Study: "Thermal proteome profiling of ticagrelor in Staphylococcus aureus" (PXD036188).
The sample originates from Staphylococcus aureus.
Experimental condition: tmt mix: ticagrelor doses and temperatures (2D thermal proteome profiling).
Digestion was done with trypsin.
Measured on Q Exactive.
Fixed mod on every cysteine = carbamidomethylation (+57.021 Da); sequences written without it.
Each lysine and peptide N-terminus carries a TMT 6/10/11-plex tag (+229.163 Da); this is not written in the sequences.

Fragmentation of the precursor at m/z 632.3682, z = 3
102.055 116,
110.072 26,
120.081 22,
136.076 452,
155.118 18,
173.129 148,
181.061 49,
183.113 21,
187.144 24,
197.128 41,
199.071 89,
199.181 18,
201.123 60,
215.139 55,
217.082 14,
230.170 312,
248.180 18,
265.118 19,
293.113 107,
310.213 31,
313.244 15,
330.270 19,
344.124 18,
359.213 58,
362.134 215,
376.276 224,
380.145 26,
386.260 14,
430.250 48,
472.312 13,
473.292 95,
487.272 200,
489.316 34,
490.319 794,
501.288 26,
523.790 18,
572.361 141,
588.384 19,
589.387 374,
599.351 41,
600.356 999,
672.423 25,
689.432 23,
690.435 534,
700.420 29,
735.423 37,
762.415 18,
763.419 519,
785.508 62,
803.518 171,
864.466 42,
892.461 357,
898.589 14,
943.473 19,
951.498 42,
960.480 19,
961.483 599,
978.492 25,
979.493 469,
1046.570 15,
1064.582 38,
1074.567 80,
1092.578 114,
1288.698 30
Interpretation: EAGIYESLLTVNK - 99%
PTMs: only the fixed ones
Molecular formula: C80[13C]8H145N17[15N]2O26
Error: +0.6 ppm
Share of listed intensity explained: 93%
Bonds covered: 12 of 12
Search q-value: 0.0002
Species: Staphylococcus aureus
Measured neutral mass: 1894.083 Da
Ion assignments:
102.055 116 immonium E,
110.072 26 ?,
120.081 22 ?,
136.076 452 immonium Y,
155.118 18 ?,
173.129 148 int(SL-28),
181.061 49 ?,
183.113 21 int(SL-18),
187.144 24 int(LT-28),
197.128 41 int(LT-18),
199.071 89 int(ES-18),
199.181 18 ?,
201.123 60 int(SL),
215.139 55 int(LT),
217.082 14 int(ES),
230.170 312 cleaved tag,
248.180 18 ?,
265.118 19 int(YE-28),
293.113 107 int(YE),
310.213 31 ?,
313.244 15 ?,
330.270 19 ?,
344.124 18 ?,
359.213 58 b1,
362.134 215 int(YES-18),
376.276 224 y1,
380.145 26 int(YES),
386.260 14 ?,
430.250 48 b2,
472.312 13 ?,
473.292 95 y2-17,
487.272 200 b3,
489.316 34 ?,
490.319 794 y2,
501.288 26 ?,
523.790 18 ?,
572.361 141 y3-17,
588.384 19 ?,
589.387 374 y3,
599.351 41 ?,
600.356 999 b4,
672.423 25 y4-18,
689.432 23 ?,
690.435 534 y4,
700.420 29 ?,
735.423 37 a5,
762.415 18 ?,
763.419 519 b5,
785.508 62 y5-18,
803.518 171 y5,
864.466 42 a6,
892.461 357 b6,
898.589 14 y6-18,
943.473 19 ?,
951.498 42 a7,
960.480 19 ?,
961.483 599 b7-18,
978.492 25 ?,
979.493 469 b7,
1046.570 15 ?,
1064.582 38 a8,
1074.567 80 b8-18,
1092.578 114 b8,
1288.698 30 b10-18